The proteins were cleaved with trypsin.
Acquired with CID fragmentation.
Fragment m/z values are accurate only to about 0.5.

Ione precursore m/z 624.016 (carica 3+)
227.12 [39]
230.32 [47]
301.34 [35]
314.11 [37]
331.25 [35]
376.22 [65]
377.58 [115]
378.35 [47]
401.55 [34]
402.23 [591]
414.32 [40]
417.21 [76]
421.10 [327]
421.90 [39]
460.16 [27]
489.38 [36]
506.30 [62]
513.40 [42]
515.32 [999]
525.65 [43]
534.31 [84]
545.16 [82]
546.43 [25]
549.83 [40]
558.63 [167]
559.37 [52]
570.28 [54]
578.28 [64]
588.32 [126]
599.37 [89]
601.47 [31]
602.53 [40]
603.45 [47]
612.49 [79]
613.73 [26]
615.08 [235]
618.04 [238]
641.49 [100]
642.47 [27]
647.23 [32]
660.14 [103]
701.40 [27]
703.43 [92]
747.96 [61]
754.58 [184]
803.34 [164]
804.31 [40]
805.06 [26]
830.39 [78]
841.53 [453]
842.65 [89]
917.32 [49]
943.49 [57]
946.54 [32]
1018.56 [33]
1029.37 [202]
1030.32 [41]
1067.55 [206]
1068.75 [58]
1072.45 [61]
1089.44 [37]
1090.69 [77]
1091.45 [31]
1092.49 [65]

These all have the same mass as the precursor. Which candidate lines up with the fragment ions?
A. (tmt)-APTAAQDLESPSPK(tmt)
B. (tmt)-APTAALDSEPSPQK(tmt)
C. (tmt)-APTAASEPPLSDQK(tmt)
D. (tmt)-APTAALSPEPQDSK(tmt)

D, which is (tmt)-APTAALSPEPQDSK(tmt).

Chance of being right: 0.99
Identified fragments: 301.34 [b1]; 376.22 [y1]; 402.23 [y5^2+]; 421.10 [b7^2+]; 515.32 [y7^2+]; 534.31 [b9^2+]; 558.63 [y8^2+]; 570.28 [b4]; 578.28 [y3]; 615.08 [y9^2+]; 618.04 [prec-18^3+]; 641.49 [b5]; 642.47 [b5 13C]; 747.96 [b13^2+]; 754.58 [b6]; 803.34 [y5]; 804.31 [y5 13C]; 841.53 [b7]; 842.65 [b7 13C]; 1029.37 [y7]; 1030.32 [y7 13C]; 1067.55 [b9]